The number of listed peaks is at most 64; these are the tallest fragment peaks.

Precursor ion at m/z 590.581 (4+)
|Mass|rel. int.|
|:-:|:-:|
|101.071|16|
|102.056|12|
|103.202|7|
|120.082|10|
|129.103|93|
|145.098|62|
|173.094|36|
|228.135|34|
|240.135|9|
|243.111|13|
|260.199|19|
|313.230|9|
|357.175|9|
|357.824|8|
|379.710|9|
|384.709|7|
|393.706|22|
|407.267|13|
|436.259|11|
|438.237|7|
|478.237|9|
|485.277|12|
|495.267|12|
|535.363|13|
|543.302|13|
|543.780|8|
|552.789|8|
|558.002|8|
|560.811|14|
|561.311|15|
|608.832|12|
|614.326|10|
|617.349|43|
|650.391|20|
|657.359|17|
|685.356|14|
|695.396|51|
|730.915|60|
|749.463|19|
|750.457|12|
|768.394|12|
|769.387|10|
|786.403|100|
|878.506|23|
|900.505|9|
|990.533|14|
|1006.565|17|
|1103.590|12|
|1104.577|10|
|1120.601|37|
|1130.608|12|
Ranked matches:
#1 TAEKLNELAGVLNQEVDKFKI, secure, 99%
Mods: none
Chemical formula: C105H175N27O34
Matched intensity: 71%
Bond coverage: 14 of 20
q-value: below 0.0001
Species: Acididesulfobacillus acetoxydans
Fragment assignments: 101.071: imm(Q), 102.056: imm(E), 120.082: imm(F), 145.098: a2, 173.094: b2, 228.135: internal-LN, 243.111: internal-NQ, 260.199: y2, 393.706: b7²⁺, 407.267: y3, 485.277: internal-EKLN, 495.267: y8-NH3²⁺, 535.363: y4, 560.811: y9²⁺, 561.311: y9²⁺ M+1, 608.832: y10-NH3²⁺, 617.349: y10²⁺, 650.391: y5, 657.359: b6, 695.396: y12²⁺, 730.915: y13²⁺, 749.463: y6, 768.394: b7-H2O, 769.387: b7-NH3, 786.403: b7, 878.506: y7, 1006.565: y8, 1103.590: y9-NH3, 1120.601: y9

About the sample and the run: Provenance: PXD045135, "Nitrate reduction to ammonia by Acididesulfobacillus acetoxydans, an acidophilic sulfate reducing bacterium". The sample was prepared from Acididesulfobacillus acetoxydans. The sample: strain: DSM 29876; material: cells; medium: anoxic basal medium with glycerol and yeast extract; time: mid-exponential phase; treatment: nitrate as electron acceptor (20 mM nitrate). Proteolytic enzyme: trypsin. Peptides were fragmented with HCD and the spectra were recorded on Orbitrap Exploris 480.